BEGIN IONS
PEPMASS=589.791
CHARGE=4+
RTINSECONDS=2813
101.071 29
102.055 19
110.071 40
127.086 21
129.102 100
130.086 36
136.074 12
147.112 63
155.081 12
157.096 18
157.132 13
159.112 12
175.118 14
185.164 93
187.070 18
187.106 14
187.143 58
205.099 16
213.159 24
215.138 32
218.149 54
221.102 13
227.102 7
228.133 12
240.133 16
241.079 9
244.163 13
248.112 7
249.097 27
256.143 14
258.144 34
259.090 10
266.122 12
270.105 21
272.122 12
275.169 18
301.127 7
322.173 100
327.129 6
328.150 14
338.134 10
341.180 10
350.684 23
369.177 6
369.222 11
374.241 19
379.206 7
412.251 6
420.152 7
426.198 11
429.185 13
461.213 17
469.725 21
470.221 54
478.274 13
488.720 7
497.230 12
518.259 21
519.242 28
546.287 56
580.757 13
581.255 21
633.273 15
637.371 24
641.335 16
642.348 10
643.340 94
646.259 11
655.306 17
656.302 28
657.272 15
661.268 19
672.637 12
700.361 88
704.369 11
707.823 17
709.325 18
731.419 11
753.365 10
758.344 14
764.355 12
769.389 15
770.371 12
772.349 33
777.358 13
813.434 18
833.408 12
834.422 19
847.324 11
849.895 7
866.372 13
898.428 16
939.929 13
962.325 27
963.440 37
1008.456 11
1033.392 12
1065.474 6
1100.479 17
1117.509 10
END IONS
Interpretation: VLQHYQESDKGEELGPGN[+0.9840]VQK
Match probability: 0.98
Alternative assignments: none found
Formula: C101H158N28O37 | Monoisotopic mass: 2355.1343 Da | Share of listed intensity explained: 55% | Taxon: Homo sapiens | Measured neutral mass: 2355.135 Da | Order taken from the database: V1-L2, S8-D9, K10-E12, G17-N18
Fragment matches:
101.071 → imm(Q)
102.055 → imm(E)
110.071 → imm(H)
127.086 → int(GP-28)
129.102 → y1-18
130.086 → y1-17
136.074 → imm(Y)
147.112 → y1
155.081 → int(GP)
185.164 → a2
187.070 → int(GE)
213.159 → b2
228.133 → int(VQ)
241.079 → int(EE-18)
258.144 → y2-17
259.090 → int(EE)
266.122 → int(QH)
270.105 → int(PGN[+0.9840])
272.122 → int(GN[+0.9840]V)
275.169 → y2
301.127 → int(HY)
322.173 → y6^2
327.129 → int(GPGN[+0.9840])
350.684 → y7^2
374.241 → y3
379.206 → int(LQH)
429.185 → int(QHY)
478.274 → b4
497.230 → int(PGN[+0.9840]VQ)
546.287 → y5
641.335 → b5
643.340 → y6
672.637 → y18^3
700.361 → y7
707.823 → b12^2
769.389 → b6
772.349 → b13^2
813.434 → y8
849.895 → y16-17^2
898.428 → b7
939.929 → y17^2
1008.456 → y18^2
1100.479 → b9

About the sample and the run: The sample material stems from Homo sapiens. Experimental condition: material: ejaculated spermatozoa. The proteins were cleaved with trypsin. Fragmented using HCD.